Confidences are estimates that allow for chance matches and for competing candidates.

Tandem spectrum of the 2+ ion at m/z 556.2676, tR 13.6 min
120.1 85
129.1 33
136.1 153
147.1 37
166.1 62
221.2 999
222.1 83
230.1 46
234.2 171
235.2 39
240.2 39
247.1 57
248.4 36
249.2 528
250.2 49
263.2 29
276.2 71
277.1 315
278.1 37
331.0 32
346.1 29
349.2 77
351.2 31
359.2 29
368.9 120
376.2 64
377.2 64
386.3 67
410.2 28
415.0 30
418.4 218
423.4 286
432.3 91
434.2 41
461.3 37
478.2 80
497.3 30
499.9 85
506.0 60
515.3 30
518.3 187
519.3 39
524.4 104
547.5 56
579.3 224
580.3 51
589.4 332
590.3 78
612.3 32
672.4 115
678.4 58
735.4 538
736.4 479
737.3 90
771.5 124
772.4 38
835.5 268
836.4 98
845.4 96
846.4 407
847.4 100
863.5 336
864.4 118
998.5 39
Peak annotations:
120.1  imm. F
129.1  y1-H2O
147.1  y1
221.2  a2
234.2  y2
249.2  b2
359.2  b3-H2O
377.2  b3
423.4  y8-H2O++
432.3  y8++
434.2  b4
461.3  y4-NH3
478.2  y4
515.3  b5-H2O
579.3  y5
580.3  y5 iso1
678.4  y6
735.4  y7
845.4  y8-H2O
846.4  y8-NH3
847.4  y8-NH3 iso1
863.5  y8
864.4  y8 iso1
First choice: TFQGVTEDSK [0.99]
Calculated mass: 1110.5193 Da
Source protein: Glycine--tRNA ligase (glyQS, B8I2Z6)
Position in protein: 157-166
Organism: Ruminiclostridium cellulolyticum
Residues whose order the peaks leave open: T1-F2, E7-D8

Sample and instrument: Conditions of this sample: organism: Ruminiclostridium cellulolyticum + Desulfovibrio vulgaris + Methanospirillum hungatei + Methanosaeta concilii; strain: H10 + Hildenborough + JF-1 + GP6; material: cells (quad-culture cell pellet); medium: modified VM medium with 10 g/L cellulose. Proteolysis: trypsin. Instrument: LTQ Orbitrap Elite (fragmentation by HCD). Fragments were measured at unit resolution, so match them within 0.5 m/z.